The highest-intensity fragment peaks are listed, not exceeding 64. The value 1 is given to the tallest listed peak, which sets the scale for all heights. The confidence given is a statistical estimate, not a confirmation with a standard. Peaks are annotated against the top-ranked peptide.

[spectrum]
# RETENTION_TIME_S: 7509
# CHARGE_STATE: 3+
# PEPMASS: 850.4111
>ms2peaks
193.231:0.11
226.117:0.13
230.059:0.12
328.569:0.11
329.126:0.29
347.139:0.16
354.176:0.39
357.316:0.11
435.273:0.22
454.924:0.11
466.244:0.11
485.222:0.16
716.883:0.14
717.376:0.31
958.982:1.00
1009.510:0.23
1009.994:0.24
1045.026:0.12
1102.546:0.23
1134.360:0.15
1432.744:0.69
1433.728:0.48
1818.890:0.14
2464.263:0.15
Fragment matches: y3+ at 435.273, y12+ at 1432.744, y12++ at 716.883, y16++ at 958.982, y17++ at 1009.510, y18++ at 1045.026, b3+ at 347.139, b2-H2O+ at 230.059, b3-H2O+ at 329.126, int. PQ at 226.117, int. PQQ at 354.176, int. PQQM at 485.222
Candidate sequences:
1) C[+57.0215]SVNATPQQMPQTEKAVEDFLR	0.90
Elemental formula: C107H173N31O37S2
Theoretical neutral mass: 2548.2050 Da
Bond coverage: 6 of 21
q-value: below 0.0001
Organism: Homo sapiens
Neutral mass: 2548.211 Da
Residues whose order the peaks leave open: C1-V3, P7-M10, P11-D19, F20-R22

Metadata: The study's record names Homo sapiens and Mus musculus. The enzyme used for digestion was trypsin. Tandem mass spectra were obtained on Q Exactive.